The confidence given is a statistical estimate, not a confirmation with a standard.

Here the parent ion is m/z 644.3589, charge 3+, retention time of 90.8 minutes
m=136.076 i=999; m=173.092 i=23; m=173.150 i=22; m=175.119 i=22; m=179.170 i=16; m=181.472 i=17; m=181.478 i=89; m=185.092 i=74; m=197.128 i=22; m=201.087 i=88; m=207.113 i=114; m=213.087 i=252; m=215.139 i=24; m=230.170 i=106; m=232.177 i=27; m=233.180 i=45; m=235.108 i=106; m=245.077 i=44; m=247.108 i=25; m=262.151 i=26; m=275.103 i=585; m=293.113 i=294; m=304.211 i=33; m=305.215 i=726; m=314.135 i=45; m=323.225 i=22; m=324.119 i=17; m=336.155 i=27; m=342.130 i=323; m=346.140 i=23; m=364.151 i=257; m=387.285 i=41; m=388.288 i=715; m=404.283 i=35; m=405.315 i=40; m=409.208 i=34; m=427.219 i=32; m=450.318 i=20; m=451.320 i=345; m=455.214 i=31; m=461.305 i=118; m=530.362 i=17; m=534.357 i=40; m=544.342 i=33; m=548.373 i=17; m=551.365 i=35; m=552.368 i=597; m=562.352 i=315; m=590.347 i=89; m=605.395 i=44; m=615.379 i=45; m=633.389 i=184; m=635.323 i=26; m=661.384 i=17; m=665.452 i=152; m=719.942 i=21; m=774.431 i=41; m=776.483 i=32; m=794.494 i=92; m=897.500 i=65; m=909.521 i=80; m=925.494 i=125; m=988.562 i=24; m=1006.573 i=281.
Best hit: (ac)-SYAEK(tmtpro)PDEITK(tmtpro)
Estimated confidence: 0.99
Formula: C74[13C]14H141N15[15N]4O28
Calculated monoisotopic mass: 1930.0545 Da
Explained intensity: 79%
Backbone bonds with an ion: 9 of 10
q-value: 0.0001
Marked peaks:
imm. Y: 136.076
whole tag: 305.215
y2: 552.368
b2-H2O: 275.103
y1: 451.320
internal PDE: 342.130
internal EK(tmtpro): 562.352
b2: 293.113
y6: 1006.573
b3: 364.151
internal PD: 213.087
internal AEK(tmtpro): 633.389
y3: 665.452
b5: 925.494
internal YA-CO: 207.113
internal YA: 235.108
y4: 794.494
internal AE: 201.087
y5: 909.521
internal PD-CO: 185.092
a5: 897.500
internal AEK(tmtpro)-H2O: 615.379
internal DE: 245.077
internal EK(tmtpro)PD: 774.431
y2-H2O: 534.357
internal EK(tmtpro)-H2O: 544.342
y4-H2O: 776.483
internal PDEI: 455.214
a3: 336.155
internal IT: 215.139
y6-H2O: 988.562
b3-H2O: 346.140
internal AE-CO: 173.092
internal IT-H2O: 197.128
y7 2+: 719.942
internal K(tmtpro)P: 530.362
internal PDE-H2O: 324.119

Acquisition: The study covers Homo sapiens and Mus musculus. Proteolytic enzyme: trypsin. Fragmentation: HCD; instrument: Orbitrap Eclipse.